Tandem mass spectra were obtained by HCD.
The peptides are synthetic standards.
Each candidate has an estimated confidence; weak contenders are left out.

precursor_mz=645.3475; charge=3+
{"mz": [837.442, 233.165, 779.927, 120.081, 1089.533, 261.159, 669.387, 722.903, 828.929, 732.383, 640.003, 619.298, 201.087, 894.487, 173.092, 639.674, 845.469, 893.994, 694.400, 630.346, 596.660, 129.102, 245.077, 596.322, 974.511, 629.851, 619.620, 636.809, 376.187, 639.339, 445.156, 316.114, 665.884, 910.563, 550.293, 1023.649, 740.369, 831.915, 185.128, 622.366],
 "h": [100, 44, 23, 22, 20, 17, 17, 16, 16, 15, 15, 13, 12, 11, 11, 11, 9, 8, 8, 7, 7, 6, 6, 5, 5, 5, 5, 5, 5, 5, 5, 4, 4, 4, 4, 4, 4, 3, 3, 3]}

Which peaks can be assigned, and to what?
120.081 = immonium F | 233.165 = a2 | 261.159 = b2 | 376.187 = b3 | 596.322 = y16+++ | 596.660 = y16+++ iso1 | 622.366 = y10++ | 639.339 = prec-H2O+++ | 639.674 = prec-NH3+++ | 640.003 = prec-NH3+++ iso1 | 665.884 = y11++ | 669.387 = y5 | 694.400 = y12++ | 722.903 = y13++ | 779.927 = y14++ | 828.929 = y15-NH3++ | 837.442 = y15++ | 893.994 = y16++ | 910.563 = y7 | 1023.649 = y8

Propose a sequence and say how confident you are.
FLDNGGSGYILKPHFLR (99%)